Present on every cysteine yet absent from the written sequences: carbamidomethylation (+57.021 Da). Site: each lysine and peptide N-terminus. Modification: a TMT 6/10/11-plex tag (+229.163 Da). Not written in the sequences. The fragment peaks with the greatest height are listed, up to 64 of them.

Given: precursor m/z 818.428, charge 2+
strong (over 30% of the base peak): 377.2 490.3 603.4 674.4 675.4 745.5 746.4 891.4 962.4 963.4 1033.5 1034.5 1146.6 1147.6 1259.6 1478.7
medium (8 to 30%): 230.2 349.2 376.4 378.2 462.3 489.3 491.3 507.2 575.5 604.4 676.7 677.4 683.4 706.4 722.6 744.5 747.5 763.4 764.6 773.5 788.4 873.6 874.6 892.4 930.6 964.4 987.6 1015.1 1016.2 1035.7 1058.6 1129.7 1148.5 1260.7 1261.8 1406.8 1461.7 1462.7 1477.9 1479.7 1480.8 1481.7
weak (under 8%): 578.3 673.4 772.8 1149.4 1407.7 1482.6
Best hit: FLLAAAGGGAAGCDR
Probability: 0.99
Modified residues: only the fixed ones
Bond coverage: 11 of 14
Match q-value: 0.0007
From protein: Uncharacterized protein (PECAL_1P14830, A0A8J2S842)
Organism: Pelagomonas calceolata
Fragment annotation: a1 at 349.2 | b1 at 377.2 | b1 isotope at 378.2 | a2 at 462.3 | b2 at 490.3 | b2 isotope at 491.3 | y4 at 507.2 | a3 at 575.5 | y5 at 578.3 | b3 at 603.4 | b3 isotope at 604.4 | b4 at 674.4 | b4 isotope at 675.4 | y7 at 706.4 | b5 at 745.5 | b5 isotope at 746.4 | y8 at 763.4 | b7 at 873.6 | b7 isotope at 874.6 | y10 at 891.4 | y10 isotope at 892.4 | b8 at 930.6 | y11 at 962.4 | y11 isotope at 963.4 | b9 at 987.6 | y12 at 1033.5 | y12 isotope at 1034.5 | b10 at 1058.6 | b11 at 1129.7 | y13 at 1146.6 | y13 isotope at 1147.6 | y14 at 1259.6 | y14 isotope at 1260.7 | b14 at 1461.7 | b14 isotope at 1462.7

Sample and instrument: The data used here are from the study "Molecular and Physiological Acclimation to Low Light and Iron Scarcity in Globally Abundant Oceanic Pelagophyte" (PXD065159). Biological source: Pelagomonas calceolata. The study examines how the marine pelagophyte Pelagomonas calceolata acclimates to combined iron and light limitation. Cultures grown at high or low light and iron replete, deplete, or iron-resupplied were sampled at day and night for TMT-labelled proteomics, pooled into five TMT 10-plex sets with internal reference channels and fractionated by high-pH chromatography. Conditions of this sample: strain: CCMP1756; material: cells; medium: Aquil synthetic seawater; mixed conditions: iron replete, deplete and resupply at high and low light, day and night, plus pooled reference; fraction: 3. The proteins had been digested by trypsin. Instrument: LTQ Orbitrap Velos; fragmentation: CID. Fragment tolerance: 0.5 m/z.